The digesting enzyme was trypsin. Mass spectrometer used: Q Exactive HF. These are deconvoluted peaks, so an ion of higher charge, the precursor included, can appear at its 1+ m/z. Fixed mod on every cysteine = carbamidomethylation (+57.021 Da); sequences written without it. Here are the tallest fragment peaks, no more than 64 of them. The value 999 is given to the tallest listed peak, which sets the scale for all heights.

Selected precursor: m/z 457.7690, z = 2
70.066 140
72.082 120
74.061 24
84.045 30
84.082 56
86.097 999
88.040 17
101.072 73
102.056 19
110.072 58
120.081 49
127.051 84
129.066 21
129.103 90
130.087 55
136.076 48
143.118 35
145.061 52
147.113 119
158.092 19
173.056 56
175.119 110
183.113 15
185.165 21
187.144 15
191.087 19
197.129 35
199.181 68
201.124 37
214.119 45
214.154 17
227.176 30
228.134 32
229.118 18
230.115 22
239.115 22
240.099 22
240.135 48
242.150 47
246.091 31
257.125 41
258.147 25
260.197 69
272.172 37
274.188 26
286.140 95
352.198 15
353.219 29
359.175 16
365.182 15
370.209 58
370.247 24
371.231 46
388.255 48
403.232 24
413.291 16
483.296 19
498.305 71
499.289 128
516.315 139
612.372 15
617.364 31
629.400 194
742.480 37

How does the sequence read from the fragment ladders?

A neutral mass of 913.523 Da follows from the precursor at m/z 457.7690 with charge 2+.

Take water plus a proton (19.018) as the start and read the y series from the C-terminus:
y1 147.113: +128.095 = K
y2 260.197: +113.084 = L/I
y3 388.255: +128.058 = Q
y4 516.315: +128.060 = Q
y5 629.400: +113.085 = L/I
y6 742.480: +113.080 = L/I
Step from the last y ion to MH+: 172.05 = a gap (could be D + G, in either order)

b-ion ladder, read starting at the N-terminus, from a single proton (1.007):
b2 173.056: +172.049 = a gap (could be D + G, in either order)
b3 286.140: +113.084 = L/I

From these steps alone: [gap 172.049]LLQQLK. L = Leu or Ile.

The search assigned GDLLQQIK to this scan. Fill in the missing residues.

Gap 172.049 -> GD (172.048)
Peptide mass: 913.523 Da (calculated).

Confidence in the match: high, 99%
Peak identities:
| m/z | ion |
|---|---|
| 84.05 | Q-NH3 immonium |
| 84.08 | K-NH3 immonium |
| 86.10 | L/I immonium |
| 88.04 | D immonium |
| 101.07 | Q immonium |
| 129.10 | y1-H2O |
| 130.09 | y1-NH3 |
| 145.06 | a2 |
| 147.11 | y1 |
| 173.06 | b2 |
| 199.18 | int. LL-CO |
| 201.12 | int. DL-CO |
| 214.15 | int. LQ-CO |
| 227.18 | int. LL |
| 229.12 | int. DL |
| 242.15 | int. LQ |
| 257.13 | int. QQ |
| 258.15 | a3 |
| 260.20 | y2 |
| 286.14 | b3 |
| 370.21 | int. LQQ |
| 370.25 | y3-H2O |
| 371.23 | y3-NH3 |
| 388.26 | y3 |
| 483.30 | int. LLQQ |
| 498.31 | y4-H2O |
| 499.29 | y4-NH3 |
| 516.32 | y4 |
| 612.37 | y5-NH3 |
| 629.40 | y5 |
| 742.48 | y6 |